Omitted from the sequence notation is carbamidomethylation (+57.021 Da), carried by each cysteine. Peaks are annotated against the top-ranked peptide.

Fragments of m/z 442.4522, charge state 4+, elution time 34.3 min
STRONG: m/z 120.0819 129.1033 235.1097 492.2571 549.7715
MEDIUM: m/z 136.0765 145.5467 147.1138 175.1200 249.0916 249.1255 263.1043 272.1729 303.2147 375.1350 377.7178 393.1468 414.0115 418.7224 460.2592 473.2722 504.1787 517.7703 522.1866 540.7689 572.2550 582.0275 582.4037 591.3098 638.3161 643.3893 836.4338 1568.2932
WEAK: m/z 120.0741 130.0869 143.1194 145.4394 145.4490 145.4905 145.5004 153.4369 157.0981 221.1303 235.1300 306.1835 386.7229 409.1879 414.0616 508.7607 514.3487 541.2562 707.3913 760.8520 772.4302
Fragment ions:
120.0819 → immonium F
549.7715 → y8++
235.1097 → int(FD-CO)
492.2571 → y7++
129.1033 → y1-H2O
517.7703 → y8-CH4SO++
249.0916 → b2
643.3893 → y5-CH4SO
460.2592 → y7-CH4SO++
375.1350 → b4-H2O
263.1043 → int(FD)
504.1787 → b5-H2O
540.7689 → y8-H2O++
418.7224 → y6++
522.1866 → b5
836.4338 → y6
147.1138 → y1
393.1468 → b4
303.2147 → y2
707.3913 → y5
514.3487 → y4-CH4SO
541.2562 → y8-NH3++
386.7229 → y6-CH4SO++
130.0869 → y1-NH3
Candidate peptides:
1. M[Oxidation]TGSEFDFEEM[Oxidation]KRK - 99%
Modified residues: oxidation on M1 and oxidation on M11
Chemical formula: C74H115N19O27S2
Calculated mass: 1765.7651 Da
Intensity explained: 70%
Protein: Rab GDP dissociation inhibitor beta (GDI2, P50395)
Observed mass: 1765.780 Da

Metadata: The specimen is from Homo sapiens. Sample details: strain: HEK293T; material: cell lysate immunoprecipitate; genotype: transient overexpression of 3xFLAG-RAB11B; treatment: pull-down bait: FLAG-RAB11B; extract: anti-FLAG M2 immunoprecipitate, SDS-PAGE in-gel trypsin digest. Peptides were produced with trypsin as the protease. MS2 spectra: HCD, acquired on Q Exactive HF.